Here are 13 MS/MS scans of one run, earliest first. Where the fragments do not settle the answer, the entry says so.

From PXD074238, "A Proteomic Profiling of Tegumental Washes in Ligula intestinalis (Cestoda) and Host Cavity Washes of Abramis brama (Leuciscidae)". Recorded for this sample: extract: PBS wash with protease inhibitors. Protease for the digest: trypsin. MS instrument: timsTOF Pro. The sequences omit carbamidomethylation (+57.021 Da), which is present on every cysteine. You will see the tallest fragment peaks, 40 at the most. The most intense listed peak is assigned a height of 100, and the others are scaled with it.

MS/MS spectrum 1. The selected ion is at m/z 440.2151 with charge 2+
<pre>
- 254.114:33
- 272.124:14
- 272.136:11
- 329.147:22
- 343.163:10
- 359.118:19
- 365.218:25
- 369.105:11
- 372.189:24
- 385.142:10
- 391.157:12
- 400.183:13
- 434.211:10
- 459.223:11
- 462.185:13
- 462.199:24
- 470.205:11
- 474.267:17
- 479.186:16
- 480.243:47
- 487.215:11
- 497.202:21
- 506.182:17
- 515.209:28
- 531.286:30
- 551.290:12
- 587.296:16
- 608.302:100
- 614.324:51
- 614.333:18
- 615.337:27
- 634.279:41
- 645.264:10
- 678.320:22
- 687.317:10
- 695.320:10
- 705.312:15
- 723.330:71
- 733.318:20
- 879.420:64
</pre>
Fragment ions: 608.302 y6 | 723.330 y7 | 879.420 p | 480.243 y4 | 254.114 b2-H2O | 515.209 b5 | 365.218 y3 | 372.189 a4 | 329.147 b3 | 497.202 b5-H2O | 733.318 b7 | 359.118 internal DGAD | 705.312 y7-H2O | 272.124 b2 | 400.183 b4 | 391.157 internal GADF | 487.215 a5
Peptide candidates: {"[Formyl]-KDGADFAK": 0.85}
Calculated monoisotopic mass: 878.4134 Da
Precursor error: +2.6 ppm
Precursor neutral mass: 878.416 Da
Order not shown by the fragments: F6-A7

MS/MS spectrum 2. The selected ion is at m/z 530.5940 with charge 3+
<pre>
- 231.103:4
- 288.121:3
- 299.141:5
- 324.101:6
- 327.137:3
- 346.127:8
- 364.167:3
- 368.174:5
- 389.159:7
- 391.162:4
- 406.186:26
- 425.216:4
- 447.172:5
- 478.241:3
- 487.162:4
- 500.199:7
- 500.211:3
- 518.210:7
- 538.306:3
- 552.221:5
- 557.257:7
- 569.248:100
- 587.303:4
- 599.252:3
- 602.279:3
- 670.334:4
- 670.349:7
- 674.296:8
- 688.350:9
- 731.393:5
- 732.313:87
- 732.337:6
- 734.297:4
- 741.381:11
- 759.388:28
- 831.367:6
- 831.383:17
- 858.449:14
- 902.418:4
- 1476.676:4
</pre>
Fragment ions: 569.248 y4 | 732.313 y5 | 759.388 b7 | 406.186 y3 | 831.383 y6 | 858.449 b8 | 741.381 b7-H2O | 688.350 b6 | 346.127 internal TED | 389.159 y3-NH3 | 324.101 internal YC | 552.221 y4-NH3 | 731.393 a7 | 447.172 internal TEDT | 902.418 y7 | 670.334 b6-H2O | 587.303 b5 | 1476.676 y12 | 487.162 internal YYC | 288.121 internal DTA
Peptide candidates: {"LKTEDTAVYYCAR": 0.99}
Calculated monoisotopic mass: 1588.7555 Da
Precursor error: +2.9 ppm
Precursor neutral mass: 1588.760 Da
Order not shown by the fragments: K2-D5, C11-R13

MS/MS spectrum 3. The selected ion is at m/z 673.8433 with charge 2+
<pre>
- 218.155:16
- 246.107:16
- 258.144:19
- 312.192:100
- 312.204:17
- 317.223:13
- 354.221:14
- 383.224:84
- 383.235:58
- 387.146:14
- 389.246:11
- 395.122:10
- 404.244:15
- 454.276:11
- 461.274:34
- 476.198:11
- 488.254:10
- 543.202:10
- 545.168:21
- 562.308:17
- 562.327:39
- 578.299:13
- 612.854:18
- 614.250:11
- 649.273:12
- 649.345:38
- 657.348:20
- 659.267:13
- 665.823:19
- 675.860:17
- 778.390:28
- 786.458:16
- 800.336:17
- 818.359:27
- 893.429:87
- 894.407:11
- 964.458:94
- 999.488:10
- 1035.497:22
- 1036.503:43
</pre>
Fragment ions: 312.192 b3 | 964.458 y10 | 893.429 y9 | 383.224 b4 | 562.327 y6 | 649.345 y7 | 461.274 y5 | 778.390 y8 | 1035.497 y11 | 258.144 internal SVA | 246.107 internal STG | 404.244 y4 | 317.223 y3
Peptide candidates: {"[Formyl]-GILAADESTGSVAK": 0.85}
Calculated monoisotopic mass: 1345.6725 Da
Precursor error: -0.4 ppm
Precursor neutral mass: 1345.672 Da
Order not shown by the fragments: G1-L3, V12-K14

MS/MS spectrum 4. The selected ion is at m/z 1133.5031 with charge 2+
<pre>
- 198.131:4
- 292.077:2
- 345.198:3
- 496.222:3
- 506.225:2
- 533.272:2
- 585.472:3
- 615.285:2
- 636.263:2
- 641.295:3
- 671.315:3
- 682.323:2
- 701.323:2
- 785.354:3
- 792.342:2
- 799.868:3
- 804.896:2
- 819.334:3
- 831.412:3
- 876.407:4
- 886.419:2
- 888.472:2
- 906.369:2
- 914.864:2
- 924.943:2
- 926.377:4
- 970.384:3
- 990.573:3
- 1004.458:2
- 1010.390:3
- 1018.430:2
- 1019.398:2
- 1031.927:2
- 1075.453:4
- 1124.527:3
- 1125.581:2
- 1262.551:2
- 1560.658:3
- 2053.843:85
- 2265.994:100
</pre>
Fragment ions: 2265.994 p | 2053.843 y19 | 876.407 b7 | 1075.453 y20-NH3++ | 671.315 y7 | 970.384 y18-NH3++ | 785.354 y8 | 886.419 y9 | 914.864 y17++ | 292.077 internal MC | 1004.458 b8 | 1018.430 y19-H2O++ | 1031.927 b19++ | 1262.551 y13 | 906.369 y17-NH3++
Peptide candidates: {"VIPQFMCQGGDFTNHN[Deamidated]GTGGK": 0.30, "VIPQFMCQGGDFTN[Deamidated]HNGTGGK": 0.05}
The peaks do not settle the modification site.
Precursor neutral mass: 2264.992 Da

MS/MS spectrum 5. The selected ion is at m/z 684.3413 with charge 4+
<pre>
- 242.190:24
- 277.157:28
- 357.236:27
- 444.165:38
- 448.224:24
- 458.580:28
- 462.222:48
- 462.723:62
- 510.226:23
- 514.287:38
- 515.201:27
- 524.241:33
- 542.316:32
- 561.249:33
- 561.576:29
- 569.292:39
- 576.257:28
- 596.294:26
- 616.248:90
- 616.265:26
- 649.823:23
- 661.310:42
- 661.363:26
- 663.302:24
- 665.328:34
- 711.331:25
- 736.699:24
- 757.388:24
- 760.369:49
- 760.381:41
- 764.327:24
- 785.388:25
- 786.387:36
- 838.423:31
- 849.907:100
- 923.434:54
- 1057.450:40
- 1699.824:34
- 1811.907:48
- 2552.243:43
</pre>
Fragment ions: 849.907 y16++ | 616.248 y6 | 923.434 b8 | 760.369 b7 | 462.222 b8++ | 1811.907 y17 | 1057.450 y10 | 444.165 y4 | 524.241 b5 | 515.201 y5 | 785.388 y15++ | 649.823 y12++
Peptide candidates: {"ALSDHHVYLEGTLLKPNMVTAGHAC": 0.90}
Calculated monoisotopic mass: 2733.3367 Da
Precursor error: -0.2 ppm
Precursor neutral mass: 2733.336 Da
Order not shown by the fragments: A1-H5, H6-V7, G11-L13, L14-K15, P16-V19, G22-C25

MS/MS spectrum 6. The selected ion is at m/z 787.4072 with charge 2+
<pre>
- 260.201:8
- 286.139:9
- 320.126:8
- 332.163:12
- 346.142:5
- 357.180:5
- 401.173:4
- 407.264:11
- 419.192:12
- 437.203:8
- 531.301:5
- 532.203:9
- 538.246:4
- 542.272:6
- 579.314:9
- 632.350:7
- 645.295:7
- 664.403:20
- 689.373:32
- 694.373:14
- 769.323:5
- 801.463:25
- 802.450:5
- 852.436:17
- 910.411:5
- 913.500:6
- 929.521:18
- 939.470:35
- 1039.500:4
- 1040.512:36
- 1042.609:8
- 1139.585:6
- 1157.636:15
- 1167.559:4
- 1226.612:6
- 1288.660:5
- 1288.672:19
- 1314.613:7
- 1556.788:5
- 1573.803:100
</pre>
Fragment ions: none made
Peptide candidates: unidentified
Precursor neutral mass: 1572.800 Da

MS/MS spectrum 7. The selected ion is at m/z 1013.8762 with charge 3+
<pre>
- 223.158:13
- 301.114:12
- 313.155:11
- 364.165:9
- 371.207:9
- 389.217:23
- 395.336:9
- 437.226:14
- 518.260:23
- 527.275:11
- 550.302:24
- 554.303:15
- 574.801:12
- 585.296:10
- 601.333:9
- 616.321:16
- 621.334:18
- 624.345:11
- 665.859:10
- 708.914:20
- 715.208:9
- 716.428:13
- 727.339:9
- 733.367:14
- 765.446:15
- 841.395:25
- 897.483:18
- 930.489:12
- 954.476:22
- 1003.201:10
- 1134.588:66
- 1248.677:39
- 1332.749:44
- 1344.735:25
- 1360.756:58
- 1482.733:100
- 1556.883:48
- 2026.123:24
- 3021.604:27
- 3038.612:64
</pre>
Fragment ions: 1482.733 y15 | 1134.588 b11 | 3038.612 p | 1360.756 b13 | 1556.883 b15 | 1248.677 b25-NH3++ | 841.395 y9 | 550.302 b5 | 518.260 b10++ | 389.217 y4 | 954.476 y10 | 621.334 b6 | 733.367 y15-NH3++ | 223.158 a2 | 624.345 b12++ | 527.275 y11++ | 727.339 y8 | 371.207 y4-H2O
Peptide candidates: {"HIADLAGNKDVILPVPAFNVINGGSHAGNK at M+1": 0.90}
Calculated monoisotopic mass: 3037.6098 Da
Precursor neutral mass: 3038.607 Da (M+1 peak)
Order not shown by the fragments: H1-L5, G7-D10, P14-V15, P16-N19, G23-H26, A27-K30

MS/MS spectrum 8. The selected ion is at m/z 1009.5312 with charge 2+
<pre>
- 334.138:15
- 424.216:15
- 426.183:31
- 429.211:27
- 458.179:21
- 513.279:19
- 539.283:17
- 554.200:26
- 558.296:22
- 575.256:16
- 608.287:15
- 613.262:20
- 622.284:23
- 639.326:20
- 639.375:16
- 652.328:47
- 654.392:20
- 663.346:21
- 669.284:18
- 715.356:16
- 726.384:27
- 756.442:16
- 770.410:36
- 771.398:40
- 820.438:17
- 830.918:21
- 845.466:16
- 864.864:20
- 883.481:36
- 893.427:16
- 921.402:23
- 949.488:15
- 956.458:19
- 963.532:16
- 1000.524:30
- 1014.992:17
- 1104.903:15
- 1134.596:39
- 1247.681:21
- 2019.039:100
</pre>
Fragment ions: 1134.596 y11 | 883.481 b9 | 770.410 b8 | 1000.524 p-NH3++ | 1247.681 y12 | 663.346 y7 | 539.283 b6-H2O | 893.427 y9 | 949.488 y19-H2O++
Peptide candidates: {"TLDGGLNVIQLETAVGAAM[Oxidation]K at M+1": 0.60}
Precursor neutral mass: 2017.048 Da (M+1 peak)

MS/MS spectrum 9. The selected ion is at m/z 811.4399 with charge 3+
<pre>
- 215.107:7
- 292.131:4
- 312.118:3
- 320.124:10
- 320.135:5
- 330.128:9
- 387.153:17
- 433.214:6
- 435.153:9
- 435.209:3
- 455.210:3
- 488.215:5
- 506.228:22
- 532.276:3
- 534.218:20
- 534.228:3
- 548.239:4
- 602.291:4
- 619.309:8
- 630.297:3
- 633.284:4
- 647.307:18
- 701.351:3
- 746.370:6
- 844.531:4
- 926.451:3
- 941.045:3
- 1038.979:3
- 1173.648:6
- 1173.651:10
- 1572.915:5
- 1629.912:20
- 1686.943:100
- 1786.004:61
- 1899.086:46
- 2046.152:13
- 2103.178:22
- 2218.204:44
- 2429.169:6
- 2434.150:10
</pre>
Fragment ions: 1686.943 y16 | 1786.004 y17 | 1899.086 y18 | 2218.204 y21 | 2103.178 y20 | 506.228 a5 | 534.218 b5 | 1629.912 y15 | 647.307 b6 | 387.153 b4 | 2046.152 y19 | 320.124 internal DGF | 330.128 b3 | 215.107 b2 | 433.214 internal DGFL | 746.370 b7 | 1173.648 y10 | 312.118 b3-H2O | 941.045 y18-H2O++
Peptide candidates: {"DVDGFLVGGASLKPEFVDIINAR": 0.90}
Calculated monoisotopic mass: 2431.2747 Da
Precursor error: +9.5 ppm
Precursor neutral mass: 2431.298 Da
Order not shown by the fragments: D1-V2, G9-K13, P14-R23

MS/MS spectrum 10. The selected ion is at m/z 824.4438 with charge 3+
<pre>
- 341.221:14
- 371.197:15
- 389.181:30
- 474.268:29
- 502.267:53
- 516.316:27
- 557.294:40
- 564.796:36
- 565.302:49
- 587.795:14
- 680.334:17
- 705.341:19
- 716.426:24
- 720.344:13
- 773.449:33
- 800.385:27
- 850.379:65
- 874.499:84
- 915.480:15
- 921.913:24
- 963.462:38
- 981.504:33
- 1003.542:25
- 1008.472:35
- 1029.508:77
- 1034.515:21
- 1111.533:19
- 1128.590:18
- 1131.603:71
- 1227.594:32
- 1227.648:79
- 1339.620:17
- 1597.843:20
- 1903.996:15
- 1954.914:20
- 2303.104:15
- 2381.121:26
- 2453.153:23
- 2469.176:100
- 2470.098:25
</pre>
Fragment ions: none made
Peptide candidates: none found
Precursor neutral mass: 2470.310 Da

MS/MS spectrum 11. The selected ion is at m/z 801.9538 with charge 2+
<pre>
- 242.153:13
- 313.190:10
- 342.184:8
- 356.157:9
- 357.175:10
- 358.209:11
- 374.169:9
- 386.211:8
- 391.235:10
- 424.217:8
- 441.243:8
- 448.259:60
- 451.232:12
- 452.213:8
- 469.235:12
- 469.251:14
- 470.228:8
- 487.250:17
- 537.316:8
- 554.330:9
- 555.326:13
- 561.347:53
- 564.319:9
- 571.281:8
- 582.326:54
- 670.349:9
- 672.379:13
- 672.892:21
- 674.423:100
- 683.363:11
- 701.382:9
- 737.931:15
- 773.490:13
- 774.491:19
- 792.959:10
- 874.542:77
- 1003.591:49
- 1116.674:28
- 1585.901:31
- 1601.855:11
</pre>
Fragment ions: none made
Peptide candidates: unidentified
Precursor neutral mass: 1601.893 Da

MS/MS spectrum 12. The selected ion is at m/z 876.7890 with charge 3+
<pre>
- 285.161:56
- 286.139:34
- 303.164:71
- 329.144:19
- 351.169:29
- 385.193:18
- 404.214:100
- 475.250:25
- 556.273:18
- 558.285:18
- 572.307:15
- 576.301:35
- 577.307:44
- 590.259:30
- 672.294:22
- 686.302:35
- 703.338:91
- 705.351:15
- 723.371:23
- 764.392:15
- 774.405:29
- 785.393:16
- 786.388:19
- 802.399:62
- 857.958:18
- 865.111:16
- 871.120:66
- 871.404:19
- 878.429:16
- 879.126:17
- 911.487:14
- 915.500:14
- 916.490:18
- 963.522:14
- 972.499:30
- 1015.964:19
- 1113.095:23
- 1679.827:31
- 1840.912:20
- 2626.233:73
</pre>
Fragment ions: 404.214 y3 | 703.338 b6 | 303.164 y2 | 871.120 p-NH3+++ | 802.399 b7 | 576.301 y5 | 686.302 b6-NH3 | 286.139 y2-NH3 | 475.250 y4 | 1113.095 b21++ | 556.273 b5 | 558.285 y5-H2O | 785.393 b7-NH3 | 915.500 b8 | 963.522 y18++
Peptide candidates: {"VINDNFVIVEGLMSTVHAITATQK[Formyl]": 0.25, "VINDNFVIVEGLMSTVHAITAT[Formyl]QK": 0.10}
The peaks do not settle the modification site.
Precursor neutral mass: 2627.345 Da

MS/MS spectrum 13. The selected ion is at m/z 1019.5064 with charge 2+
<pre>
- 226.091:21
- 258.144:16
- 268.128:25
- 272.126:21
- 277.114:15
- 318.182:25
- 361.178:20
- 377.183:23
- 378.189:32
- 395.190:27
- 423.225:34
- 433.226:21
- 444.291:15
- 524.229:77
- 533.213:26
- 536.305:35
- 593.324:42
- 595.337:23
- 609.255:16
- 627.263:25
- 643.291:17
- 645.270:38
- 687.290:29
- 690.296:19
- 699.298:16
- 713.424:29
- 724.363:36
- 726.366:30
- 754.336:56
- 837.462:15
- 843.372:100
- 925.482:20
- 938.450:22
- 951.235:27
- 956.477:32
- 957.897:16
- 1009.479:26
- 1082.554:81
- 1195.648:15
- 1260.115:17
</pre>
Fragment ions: 843.372 b8 | 1082.554 y10 | 524.229 b5-H2O | 754.336 b7-H2O | 593.324 y5 | 645.270 internal PSTETE | 724.363 y6 | 536.305 y4 | 423.225 y3 | 395.190 b4-H2O | 1009.479 b10-H2O | 318.182 internal GLF | 938.450 b9-H2O | 643.291 b6 | 258.144 y2-H2O | 1195.648 y11 | 837.462 y7
Peptide candidates: {"[Formyl]-VPSTETEALASSLMGLFEK": 0.40}
Precursor neutral mass: 2036.998 Da